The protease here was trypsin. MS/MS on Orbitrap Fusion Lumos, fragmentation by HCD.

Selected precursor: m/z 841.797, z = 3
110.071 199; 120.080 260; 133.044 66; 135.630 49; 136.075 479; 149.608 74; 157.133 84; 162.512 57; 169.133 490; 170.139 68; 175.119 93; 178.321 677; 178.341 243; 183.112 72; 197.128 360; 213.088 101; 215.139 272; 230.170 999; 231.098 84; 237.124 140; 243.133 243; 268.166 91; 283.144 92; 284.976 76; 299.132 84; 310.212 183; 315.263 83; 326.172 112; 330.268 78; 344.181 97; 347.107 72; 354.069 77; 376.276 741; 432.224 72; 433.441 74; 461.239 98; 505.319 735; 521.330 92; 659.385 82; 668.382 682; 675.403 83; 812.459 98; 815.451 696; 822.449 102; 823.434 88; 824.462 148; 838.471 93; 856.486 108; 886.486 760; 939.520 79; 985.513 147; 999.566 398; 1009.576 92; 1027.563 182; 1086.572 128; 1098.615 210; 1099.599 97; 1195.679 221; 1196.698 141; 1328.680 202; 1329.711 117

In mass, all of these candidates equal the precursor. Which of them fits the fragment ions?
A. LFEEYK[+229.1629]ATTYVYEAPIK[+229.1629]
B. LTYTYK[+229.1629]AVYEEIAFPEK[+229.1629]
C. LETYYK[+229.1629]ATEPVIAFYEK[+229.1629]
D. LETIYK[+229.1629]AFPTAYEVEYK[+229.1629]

Final answer: C, LETYYK[+229.1629]ATEPVIAFYEK[+229.1629].

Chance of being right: 99%
Fragment ions:
m/z 376.276: y1
m/z 505.319: y2
m/z 668.382: y3
m/z 815.451: y4
m/z 886.486: y5
m/z 999.566: y6
m/z 1195.679: y8
m/z 243.133: b2
m/z 344.181: b3
m/z 1027.563: b6
m/z 1098.615: b7
m/z 1328.680: b9
m/z 326.172: b3-H2O
m/z 215.139: a2
m/z 169.133: internal-PV-CO
m/z 197.128: internal-PV
m/z 213.088: internal-ET-H2O
m/z 231.098: internal-ET
m/z 310.212: internal-PVI
m/z 521.330: internal-YK[+229.1629]
m/z 120.080: F immonium
m/z 136.075: Y immonium
m/z 230.170: whole tag